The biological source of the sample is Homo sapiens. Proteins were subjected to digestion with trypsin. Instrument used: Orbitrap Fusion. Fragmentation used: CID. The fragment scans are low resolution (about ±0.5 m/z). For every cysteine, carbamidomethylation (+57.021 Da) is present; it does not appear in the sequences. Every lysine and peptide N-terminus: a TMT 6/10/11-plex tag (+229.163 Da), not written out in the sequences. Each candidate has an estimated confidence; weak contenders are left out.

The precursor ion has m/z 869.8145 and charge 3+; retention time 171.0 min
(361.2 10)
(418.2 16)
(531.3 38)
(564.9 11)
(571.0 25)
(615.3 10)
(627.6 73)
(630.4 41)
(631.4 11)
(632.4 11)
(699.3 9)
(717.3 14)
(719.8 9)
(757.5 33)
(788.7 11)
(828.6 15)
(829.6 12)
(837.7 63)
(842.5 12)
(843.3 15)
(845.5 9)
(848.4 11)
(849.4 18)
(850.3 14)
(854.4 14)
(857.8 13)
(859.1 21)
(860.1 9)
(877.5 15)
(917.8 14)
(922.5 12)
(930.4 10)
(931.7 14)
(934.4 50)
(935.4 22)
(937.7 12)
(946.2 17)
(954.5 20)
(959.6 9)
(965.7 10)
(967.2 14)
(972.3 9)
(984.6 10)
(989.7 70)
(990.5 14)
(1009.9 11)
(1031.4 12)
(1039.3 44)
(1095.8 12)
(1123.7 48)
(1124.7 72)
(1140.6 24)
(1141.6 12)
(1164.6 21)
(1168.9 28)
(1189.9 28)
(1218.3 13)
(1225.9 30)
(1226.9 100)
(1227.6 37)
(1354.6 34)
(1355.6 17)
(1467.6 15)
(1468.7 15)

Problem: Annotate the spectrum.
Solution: 361.2: b1+, 418.2: b2+, 531.3: b3+, 571.0: y10++, 615.3: y5-NH3+, 627.6: y11++, 630.4: b4+, 631.4: b4+ 13C, 632.4: y5+, 699.3: b5-H2O+, 717.3: b5+, 828.6: y15-H2O++, 837.7: y15++, 849.4: a6+, 877.5: b6+, 930.4: y8+, 934.4: b7+, 935.4: b7+ 13C, 946.2: y17++, 989.7: y18++, 1031.4: b8+, 1039.3: y19++, 1095.8: y20++, 1140.6: y10+, 1141.6: y10+ 13C, 1168.9: b20++, 1354.6: b11+, 1355.6: b11+ 13C, 1467.6: b12+, 1468.7: b12+ 13C

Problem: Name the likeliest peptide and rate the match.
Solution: MGLVSCGPPPELPLAQVFGRPR 0.90

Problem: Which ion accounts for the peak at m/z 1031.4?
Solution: Peak m/z 1031.4 -> b8+: the first 8 residues (MGLVSCGP), charge 1+.

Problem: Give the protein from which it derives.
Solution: Brevican core protein (BCAN, Q96GW7), residues 810 to 831.

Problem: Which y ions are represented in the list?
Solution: y5, y8, y10, y11, y15, y17, y18, y19 and y20.

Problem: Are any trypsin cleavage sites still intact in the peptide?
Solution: No, none.